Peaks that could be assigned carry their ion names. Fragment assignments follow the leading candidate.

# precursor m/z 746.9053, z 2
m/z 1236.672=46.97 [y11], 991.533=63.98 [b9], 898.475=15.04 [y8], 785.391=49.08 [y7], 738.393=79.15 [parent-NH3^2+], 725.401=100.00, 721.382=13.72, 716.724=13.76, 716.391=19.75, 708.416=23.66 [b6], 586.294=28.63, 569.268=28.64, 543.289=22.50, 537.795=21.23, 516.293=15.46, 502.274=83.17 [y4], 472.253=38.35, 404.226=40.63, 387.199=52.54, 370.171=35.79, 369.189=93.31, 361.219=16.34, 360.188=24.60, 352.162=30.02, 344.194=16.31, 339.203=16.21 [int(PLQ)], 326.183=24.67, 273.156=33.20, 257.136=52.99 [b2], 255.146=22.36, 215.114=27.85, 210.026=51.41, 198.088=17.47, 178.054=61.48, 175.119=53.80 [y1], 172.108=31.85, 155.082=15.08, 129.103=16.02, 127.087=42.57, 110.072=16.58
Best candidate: [+43.0058]-GRPLQLPADQQAR (less likely)
Precursor neutral mass: 1491.796 Da

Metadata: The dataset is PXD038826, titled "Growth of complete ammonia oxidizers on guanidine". Source organism: Candidatus Nitrospira inopinata. The peptides come from proteins digested with trypsin. Instrument used: Q Exactive HF. Fragmentation used: HCD.